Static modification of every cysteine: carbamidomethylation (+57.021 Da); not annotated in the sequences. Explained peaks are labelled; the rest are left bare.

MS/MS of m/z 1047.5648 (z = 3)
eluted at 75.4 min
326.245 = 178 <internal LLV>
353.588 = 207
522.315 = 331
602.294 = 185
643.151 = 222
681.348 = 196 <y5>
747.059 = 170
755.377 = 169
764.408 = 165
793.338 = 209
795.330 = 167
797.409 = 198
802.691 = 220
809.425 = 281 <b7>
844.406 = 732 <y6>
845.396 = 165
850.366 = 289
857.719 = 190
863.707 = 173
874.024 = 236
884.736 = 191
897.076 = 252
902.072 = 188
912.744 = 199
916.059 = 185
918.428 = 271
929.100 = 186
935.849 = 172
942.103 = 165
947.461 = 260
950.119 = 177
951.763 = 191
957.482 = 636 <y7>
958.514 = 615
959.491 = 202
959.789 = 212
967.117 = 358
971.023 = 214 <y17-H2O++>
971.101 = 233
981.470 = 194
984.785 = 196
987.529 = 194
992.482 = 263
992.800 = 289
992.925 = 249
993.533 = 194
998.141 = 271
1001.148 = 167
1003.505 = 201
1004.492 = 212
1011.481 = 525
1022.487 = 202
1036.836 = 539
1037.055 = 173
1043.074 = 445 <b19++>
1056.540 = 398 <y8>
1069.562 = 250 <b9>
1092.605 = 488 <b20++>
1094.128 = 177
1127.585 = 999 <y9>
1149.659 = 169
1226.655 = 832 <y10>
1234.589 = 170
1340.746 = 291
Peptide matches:
* SAKLFFDLFLSSFQGLLVAVLYCFLNK 90%
Precursor mass error: -3.0 ppm; Share of listed intensity explained: 32%; Cleavages seen: 8 of 26; Protein: Glucagon receptor (GCGR, P47871); Taxon: Homo sapiens; Order not fixed by the main ion series: S1-D7, L8-F9, L10-L17, C23-K27

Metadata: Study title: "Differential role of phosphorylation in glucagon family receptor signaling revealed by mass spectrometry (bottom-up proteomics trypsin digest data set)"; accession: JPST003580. The material is from Homo sapiens. Digest: trypsin.